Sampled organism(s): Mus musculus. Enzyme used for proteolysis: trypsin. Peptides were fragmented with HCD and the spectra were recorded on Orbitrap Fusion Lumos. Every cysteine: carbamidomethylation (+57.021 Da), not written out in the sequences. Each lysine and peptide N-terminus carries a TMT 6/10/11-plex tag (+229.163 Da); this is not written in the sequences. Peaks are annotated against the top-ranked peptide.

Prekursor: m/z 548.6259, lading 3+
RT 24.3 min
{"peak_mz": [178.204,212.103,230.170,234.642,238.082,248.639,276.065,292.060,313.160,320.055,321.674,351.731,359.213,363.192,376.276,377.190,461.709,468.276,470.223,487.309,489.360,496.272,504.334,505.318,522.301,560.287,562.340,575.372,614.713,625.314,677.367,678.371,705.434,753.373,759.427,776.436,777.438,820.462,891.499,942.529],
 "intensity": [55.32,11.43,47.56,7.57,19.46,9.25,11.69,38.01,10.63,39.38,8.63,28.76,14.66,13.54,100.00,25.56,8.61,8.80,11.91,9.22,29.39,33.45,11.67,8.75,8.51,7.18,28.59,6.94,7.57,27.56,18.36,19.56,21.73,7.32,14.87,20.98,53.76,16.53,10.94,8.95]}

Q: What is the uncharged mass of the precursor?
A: 1642.856 Da; that is (m/z − 1.00728) times 3.

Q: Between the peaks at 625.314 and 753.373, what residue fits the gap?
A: The spacing of 128.059 matches glutamine (Q), whose residue mass is 128.059.

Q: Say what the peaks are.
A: 230.170 intact tag; 248.639 b2^2; 313.160 b3^2; 359.213 b1; 376.276 y1; 377.190 b4^2; 461.709 b6-17^2; 468.276 a2; 470.223 b6^2; 489.360 y2; 496.272 b2; 625.314 b3; 705.434 y4; 753.373 b4; 820.462 y5; 891.499 y6

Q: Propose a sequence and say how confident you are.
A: EHEQADSEIK
Confidence in the match: firm

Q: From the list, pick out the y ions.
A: y1, y2, y4, y5 and y6.

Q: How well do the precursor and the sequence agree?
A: Calculation gives m/z 548.6262, hence an error of -0.6 ppm.

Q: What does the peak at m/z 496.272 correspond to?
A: m/z 496.272 represents b2, namely the first 2 residues (EH), charge 1+.

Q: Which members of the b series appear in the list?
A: b1, b2, b3, b4 and b6.